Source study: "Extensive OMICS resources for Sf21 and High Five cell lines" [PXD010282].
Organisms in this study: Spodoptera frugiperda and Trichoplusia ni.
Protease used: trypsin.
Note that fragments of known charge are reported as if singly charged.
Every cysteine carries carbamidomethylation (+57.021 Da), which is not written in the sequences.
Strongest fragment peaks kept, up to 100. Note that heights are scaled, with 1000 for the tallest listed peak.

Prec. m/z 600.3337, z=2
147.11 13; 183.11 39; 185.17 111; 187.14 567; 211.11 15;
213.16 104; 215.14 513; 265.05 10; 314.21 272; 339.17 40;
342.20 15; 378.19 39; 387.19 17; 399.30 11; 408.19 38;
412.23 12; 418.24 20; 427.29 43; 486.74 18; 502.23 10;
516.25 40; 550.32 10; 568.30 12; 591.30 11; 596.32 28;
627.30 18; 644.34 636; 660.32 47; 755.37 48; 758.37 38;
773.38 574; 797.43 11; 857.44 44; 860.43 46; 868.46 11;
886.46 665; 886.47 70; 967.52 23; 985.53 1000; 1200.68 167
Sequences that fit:
1. TIVIEPERDK | 0.99
Elemental formula: C52H90N14O18
Monoisotopic mass: 1198.6558 Da
Mass error: -2.4 ppm
Bonds covered: 6 of 9
Residues whose order the peaks leave open: T1-I2, P6-E7, R8-D9
Ions assigned:
y1+ 147.11
IV-CO internal 185.17
a2+ 187.14
IV internal 213.16
b2+ 215.14
b3+ 314.21
VIE internal 342.20
y6-H2O++ 378.19
y6++ 387.19
a4+ 399.30
y3+ 418.24
b4+ 427.29
y5+ 644.34
y6-H2O+ 755.37
y6+ 773.38
y7+ 886.46
y8-H2O+ 967.52
y8+ 985.53